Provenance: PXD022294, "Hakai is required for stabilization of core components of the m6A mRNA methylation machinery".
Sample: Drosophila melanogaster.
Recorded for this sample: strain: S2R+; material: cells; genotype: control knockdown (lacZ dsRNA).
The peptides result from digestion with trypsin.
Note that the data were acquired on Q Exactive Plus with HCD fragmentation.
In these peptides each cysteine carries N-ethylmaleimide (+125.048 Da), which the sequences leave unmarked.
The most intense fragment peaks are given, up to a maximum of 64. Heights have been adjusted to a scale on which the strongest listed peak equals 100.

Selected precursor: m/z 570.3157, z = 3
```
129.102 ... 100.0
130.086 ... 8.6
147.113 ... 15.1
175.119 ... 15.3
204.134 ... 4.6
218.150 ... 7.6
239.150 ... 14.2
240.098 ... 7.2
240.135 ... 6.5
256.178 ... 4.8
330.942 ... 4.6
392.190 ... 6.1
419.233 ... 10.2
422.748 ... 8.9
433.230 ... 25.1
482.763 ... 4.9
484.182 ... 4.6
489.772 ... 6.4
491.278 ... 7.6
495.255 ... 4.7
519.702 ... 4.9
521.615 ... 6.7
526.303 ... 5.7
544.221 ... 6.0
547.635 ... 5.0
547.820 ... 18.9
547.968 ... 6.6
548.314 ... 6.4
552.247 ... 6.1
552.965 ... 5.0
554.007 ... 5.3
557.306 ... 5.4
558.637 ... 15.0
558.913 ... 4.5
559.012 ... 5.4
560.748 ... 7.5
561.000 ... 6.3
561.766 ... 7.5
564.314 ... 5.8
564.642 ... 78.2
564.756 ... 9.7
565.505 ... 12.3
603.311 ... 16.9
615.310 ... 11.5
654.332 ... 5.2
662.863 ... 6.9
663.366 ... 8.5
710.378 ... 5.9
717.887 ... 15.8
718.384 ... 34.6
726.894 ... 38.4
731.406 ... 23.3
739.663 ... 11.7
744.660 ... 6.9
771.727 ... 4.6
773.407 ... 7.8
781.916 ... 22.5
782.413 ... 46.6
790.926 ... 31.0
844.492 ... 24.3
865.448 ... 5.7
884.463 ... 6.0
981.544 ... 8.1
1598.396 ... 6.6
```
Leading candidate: KQQTELHLKEQQAK (prob. 99%)
Mods: none; Backbone bonds with an ion: 10 of 13; Measured neutral mass: 1707.925 Da; Residues whose order the peaks leave open: T4-E5, E10-Q12
Peak assignments: 129.102 is y1-H2O | 130.086 is y1-NH3 | 147.113 is y1 | 218.150 is y2 | 239.150 is b2-H2O | 240.135 is b2-NH3 | 422.748 is y7 2+ | 433.230 is b7 2+ | 482.763 is y8-NH3 2+ | 489.772 is b8 2+ | 491.278 is y8 2+ | 547.820 is y9 2+ | 564.314 is prec-H2O 3+ | 564.642 is prec-NH3 3+ | 603.311 is y5 | 615.310 is b5 | 662.863 is y11 2+ | 663.366 is y11 2+ M+1 | 710.378 is b6-H2O | 717.887 is y12-H2O 2+ | 718.384 is y12-NH3 2+ | 726.894 is y12 2+ | 731.406 is y6 | 773.407 is b13-NH3 2+ | 781.916 is b13 2+ | 782.413 is y13-NH3 2+ | 790.926 is y13 2+ | 844.492 is y7 | 865.448 is b7 | 981.544 is y8